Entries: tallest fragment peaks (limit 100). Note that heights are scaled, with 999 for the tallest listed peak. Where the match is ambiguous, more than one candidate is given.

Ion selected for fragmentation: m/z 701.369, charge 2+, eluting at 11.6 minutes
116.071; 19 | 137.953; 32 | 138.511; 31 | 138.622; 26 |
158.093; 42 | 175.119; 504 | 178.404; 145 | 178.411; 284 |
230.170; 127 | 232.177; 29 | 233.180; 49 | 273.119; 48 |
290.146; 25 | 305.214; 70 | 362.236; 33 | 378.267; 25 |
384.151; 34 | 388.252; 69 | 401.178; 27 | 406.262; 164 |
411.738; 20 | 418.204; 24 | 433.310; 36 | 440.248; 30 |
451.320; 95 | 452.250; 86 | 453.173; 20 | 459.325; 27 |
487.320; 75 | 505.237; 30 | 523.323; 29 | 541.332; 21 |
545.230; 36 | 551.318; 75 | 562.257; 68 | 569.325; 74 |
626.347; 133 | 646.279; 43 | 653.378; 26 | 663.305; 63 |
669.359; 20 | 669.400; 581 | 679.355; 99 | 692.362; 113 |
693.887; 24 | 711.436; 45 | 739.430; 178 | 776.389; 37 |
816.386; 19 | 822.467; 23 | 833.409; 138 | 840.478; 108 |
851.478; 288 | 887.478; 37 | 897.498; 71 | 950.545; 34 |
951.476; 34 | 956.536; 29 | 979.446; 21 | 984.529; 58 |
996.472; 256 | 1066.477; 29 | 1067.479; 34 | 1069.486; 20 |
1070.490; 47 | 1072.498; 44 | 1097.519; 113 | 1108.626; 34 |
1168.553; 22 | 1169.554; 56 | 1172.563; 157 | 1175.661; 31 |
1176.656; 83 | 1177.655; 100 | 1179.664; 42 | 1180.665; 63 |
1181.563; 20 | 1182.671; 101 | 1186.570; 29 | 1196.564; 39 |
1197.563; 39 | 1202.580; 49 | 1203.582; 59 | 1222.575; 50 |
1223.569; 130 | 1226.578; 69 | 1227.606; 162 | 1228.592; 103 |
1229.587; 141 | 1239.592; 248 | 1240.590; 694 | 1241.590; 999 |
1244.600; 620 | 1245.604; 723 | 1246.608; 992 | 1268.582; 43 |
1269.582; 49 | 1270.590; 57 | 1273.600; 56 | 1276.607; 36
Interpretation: (tmtpro)-TYGLTGSQDR
Confidence: confident, 99%
Chemical formula: C53[13C]7H97N15[15N]2O21
Calculated mass: 1400.7220 Da
Intensity explained: 24%
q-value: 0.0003
Source protein: Ubiquitin-like modifier-activating enzyme 1 (UBA1, P22314)
Observed mass: 1400.723 Da
Peptide ends: one end was not made by the enzyme
Residues the ladder does not order: none
Labelled peaks: {"175.119": "y1", "996.472": "y9", "739.430": "b4", "406.262": "b1", "1227.606": "b9", "833.409": "y8", "626.347": "b3", "692.362": "parent-H2O 2+", "840.478": "b5", "551.318": "b2-H2O", "569.325": "b2", "897.498": "b6", "305.214": "intact tag", "562.257": "y5", "663.305": "y6", "984.529": "b7", "273.119": "y2-NH3", "711.436": "a4", "646.279": "y6-NH3", "158.093": "y1-NH3", "776.389": "y7", "545.230": "y5-NH3", "505.237": "y4", "956.536": "a7", "401.178": "y3-NH3", "378.267": "a1", "290.146": "y2", "418.204": "y3", "822.467": "b5-H2O", "979.446": "y9-NH3", "541.332": "a2", "816.386": "y8-NH3"}

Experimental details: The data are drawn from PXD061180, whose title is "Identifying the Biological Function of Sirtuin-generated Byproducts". Organism: Homo sapiens. The proteins had been digested by trypsin. The peptide ions were fragmented by HCD; the mass spectrometer was Orbitrap Fusion Lumos.